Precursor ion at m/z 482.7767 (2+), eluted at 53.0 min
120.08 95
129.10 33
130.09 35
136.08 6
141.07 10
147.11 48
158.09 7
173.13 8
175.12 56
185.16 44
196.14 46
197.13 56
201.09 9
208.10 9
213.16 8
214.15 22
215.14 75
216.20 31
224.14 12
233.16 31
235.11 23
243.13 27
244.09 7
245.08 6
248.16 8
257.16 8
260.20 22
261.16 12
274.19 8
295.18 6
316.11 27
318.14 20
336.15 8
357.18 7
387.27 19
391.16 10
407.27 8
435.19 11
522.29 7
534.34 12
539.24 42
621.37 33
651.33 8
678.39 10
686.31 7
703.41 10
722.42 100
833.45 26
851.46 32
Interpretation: LETSFLVR (confidence 99%)
Modified residues: none; Elemental formula: C44H73N11O13; Calculated monoisotopic mass: 963.5389 Da; Share of listed intensity explained: 55%; Cleavages seen: 7 of 7; Source protein: Cadherin-1 (Cdh1, P09803); Organism: Mus musculus; Measured neutral mass: 963.539 Da; Order taken from the database: none
Interpreted peaks:
175.12	y1
274.19	y2
387.27	y3
534.34	y4
621.37	y5
722.42	y6
851.46	y7
243.13	b2
158.09	y1-NH3
257.16	y2-NH3
833.45	y7-H2O
215.14	a2
185.16	LV-CO internal
213.16	LV internal
233.16	FL-CO internal
235.11	SF internal
261.16	FL internal
318.14	TSF-H2O internal
336.15	TSF internal
120.08	imm. F

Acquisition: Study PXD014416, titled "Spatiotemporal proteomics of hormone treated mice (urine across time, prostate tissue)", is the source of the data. Taxonomy: Mus musculus. Recorded for this sample: material: prostate; treatment: untreated; time: 8 weeks. Protein cleavage by trypsin. These are HCD spectra acquired on Q Exactive.